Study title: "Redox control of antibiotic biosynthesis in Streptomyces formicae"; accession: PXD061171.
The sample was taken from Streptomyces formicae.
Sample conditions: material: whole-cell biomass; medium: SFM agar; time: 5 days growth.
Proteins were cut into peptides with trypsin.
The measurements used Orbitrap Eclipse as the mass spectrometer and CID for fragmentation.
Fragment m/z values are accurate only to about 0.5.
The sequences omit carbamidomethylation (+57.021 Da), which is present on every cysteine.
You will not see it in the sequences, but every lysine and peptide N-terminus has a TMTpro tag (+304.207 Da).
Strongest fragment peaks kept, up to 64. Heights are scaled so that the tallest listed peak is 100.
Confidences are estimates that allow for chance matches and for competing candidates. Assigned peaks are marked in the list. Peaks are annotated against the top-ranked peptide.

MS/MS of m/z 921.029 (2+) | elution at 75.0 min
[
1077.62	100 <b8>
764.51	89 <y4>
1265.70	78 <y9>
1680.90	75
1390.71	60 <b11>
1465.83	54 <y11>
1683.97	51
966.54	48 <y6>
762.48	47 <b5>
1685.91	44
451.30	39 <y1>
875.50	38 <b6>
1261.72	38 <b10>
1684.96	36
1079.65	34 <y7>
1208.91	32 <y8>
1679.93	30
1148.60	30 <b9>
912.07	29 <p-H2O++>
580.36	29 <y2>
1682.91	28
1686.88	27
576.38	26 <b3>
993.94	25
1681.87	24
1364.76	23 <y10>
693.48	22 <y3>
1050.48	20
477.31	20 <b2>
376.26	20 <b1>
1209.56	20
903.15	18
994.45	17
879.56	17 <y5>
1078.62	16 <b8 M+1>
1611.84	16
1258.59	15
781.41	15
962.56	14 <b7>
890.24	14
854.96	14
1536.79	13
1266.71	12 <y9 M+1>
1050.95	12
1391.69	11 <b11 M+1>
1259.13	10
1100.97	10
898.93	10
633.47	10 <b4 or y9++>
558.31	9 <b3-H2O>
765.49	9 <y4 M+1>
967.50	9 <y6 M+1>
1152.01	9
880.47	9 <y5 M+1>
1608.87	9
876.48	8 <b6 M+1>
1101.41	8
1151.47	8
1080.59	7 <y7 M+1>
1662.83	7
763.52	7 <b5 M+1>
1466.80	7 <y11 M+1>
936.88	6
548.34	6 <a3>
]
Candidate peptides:
1) ATVGEISDALEK [99%]
Calculated mass: 1840.0439 Da; Share of listed intensity explained: 63%; Cleavages seen: 11 of 11; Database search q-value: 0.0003; Order not shown by the fragments: none